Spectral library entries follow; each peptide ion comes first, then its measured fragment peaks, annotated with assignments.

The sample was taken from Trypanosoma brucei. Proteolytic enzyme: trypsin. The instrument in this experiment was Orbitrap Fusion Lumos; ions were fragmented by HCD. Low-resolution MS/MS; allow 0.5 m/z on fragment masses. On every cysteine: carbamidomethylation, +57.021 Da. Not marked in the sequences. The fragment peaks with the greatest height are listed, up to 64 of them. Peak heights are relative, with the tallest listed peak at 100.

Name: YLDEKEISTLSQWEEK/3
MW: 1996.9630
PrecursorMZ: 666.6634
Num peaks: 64
157.23 17
159.15 28 immonium W
173.28 57
185.27 19
187.26 34
199.29 21
201.26 80
202.23 15
215.25 23
216.23 17
228.29 19
249.26 83 a2
258.27 24 y2-H2O
276.25 23 y2
277.27 22
314.29 45
315.26 21
333.32 16
387.30 25 y3-H2O
405.33 17 y3
432.36 15
484.30 15
502.29 28
503.39 37
531.30 17 b9-H2O++
541.38 16
560.40 29
587.44 16
590.44 34
591.41 57 y4
592.41 22 y4 M+1
603.30 16
615.44 19
616.45 18
621.32 17
630.38 18
631.36 18
648.39 39
649.34 35
657.59 20
702.42 22 y5-NH3
703.46 29
719.47 18 y5
778.46 24 b6
790.56 36
791.58 20
804.51 16
806.49 100 y6
807.44 40 y6 M+1
891.61 16 b7
904.60 76
905.59 57
906.57 20
917.74 17 b15-H2O++ or y15++
919.54 28 y7
920.51 16 y7 M+1
1017.68 41
1018.60 31
1020.58 21 y8
1107.58 35 y9
1108.58 16 y9 M+1
1130.72 31
1131.72 35
1220.69 18 y10
Chance of being right: 99%

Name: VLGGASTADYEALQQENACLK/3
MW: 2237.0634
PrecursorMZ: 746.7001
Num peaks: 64
157.12 24
159.16 35
169.12 23
173.08 25
175.15 31
185.18 100 a2
186.15 31
187.13 26
201.17 29
213.21 40 b2
240.12 28
242.15 29 a3 or y2-H2O
246.17 30 y4++
251.11 27
260.23 26 y2
279.17 48
299.21 33
333.34 24
348.16 25
353.24 25
370.25 33
420.31 59 y3
479.20 28
486.56 32
491.37 32 y4
519.35 25
529.41 23
554.32 36
560.30 49
561.26 30
565.17 25
582.36 24
601.25 26
605.37 57 y5
611.28 26
619.24 33
628.28 24
629.30 25
637.29 25
639.45 27 b8-H2O
647.31 32
655.32 27
659.39 28
665.29 35
673.33 26
675.46 25
683.28 28
702.45 26
711.33 28
728.39 55
729.32 67
734.45 51 y6
772.42 47 b9
844.47 25 y7-H2O
845.43 45
846.48 24
862.45 53 y7
863.46 32 y7 M+1
973.53 54
974.51 28
990.54 36 y8
991.58 30
1103.66 25 y9
1174.70 30 y10
Chance of being right: 99%

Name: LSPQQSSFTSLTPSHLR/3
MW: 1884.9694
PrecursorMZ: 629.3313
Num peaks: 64
159.09 10
173.15 18 a2
175.12 14 y1
201.16 17 b2
226.20 21
246.19 12
305.29 41 y5++
354.19 18
355.58 15
379.50 10
414.32 16
423.34 20
425.34 9 y3
441.15 11
446.39 10
455.13 9
466.29 10
489.12 11
496.23 10
498.08 10
503.36 10
505.33 10
510.35 11
511.40 10
512.36 13 y4
513.33 10
517.59 10
519.27 10
520.47 11
529.17 9
530.52 9
533.38 10
539.22 11
539.89 19
541.18 11
544.31 9
548.65 26
556.40 9
557.31 11
560.30 39
561.45 25
562.40 11
570.72 23
575.22 9
577.11 9
583.26 9
584.04 10
585.06 10
593.37 11
609.41 100 y5
610.39 38 y5 M+1
611.34 27
612.35 18
620.57 14
659.33 16
710.46 37 y6
711.45 15 y6 M+1
786.63 9
823.52 17 y7
843.70 9 y15++
845.54 14
910.54 17 y8
911.60 10 y8 M+1
1011.59 11 y9
Chance of being right: 99%

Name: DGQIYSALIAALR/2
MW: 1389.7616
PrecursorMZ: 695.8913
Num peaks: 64
129.11 4
130.12 4
131.13 3
133.10 19
134.13 3
136.08 4 immonium Y
145.07 4 a2
147.12 4
159.08 3
172.13 5
173.08 15 b2
175.13 10 y1
177.13 8
186.11 7
187.14 3
190.10 17
191.12 2
197.19 3
214.16 3
249.16 2
266.07 2
273.19 4 a3
283.15 14 b3-H2O
284.12 4
288.19 3 y2
301.13 63 b3
302.09 6
359.26 6 y3
369.23 6
386.22 4 a4
396.22 3 b4-H2O
413.23 3 y4-NH3
414.25 10 b4
415.26 3 b4 M+1
419.23 3
430.32 13 y4
431.32 3 y4 M+1
441.15 4
456.33 2
464.20 3
527.35 3
532.31 3
543.40 14 y5
544.42 3 y5 M+1
554.24 3
577.35 3 b5
601.16 4
619.34 2
656.49 16 y6
657.49 5 y6 M+1
677.30 3
678.29 3
727.57 19 y7
728.56 6 y7 M+1
814.56 55 y8
815.56 22 y8 M+1
831.55 2
959.66 4 y9-H2O
960.61 3
977.67 100 y9
978.62 48 y9 M+1
979.65 2
1090.72 34 y10
1091.67 18 y10 M+1
Chance of being right: 99%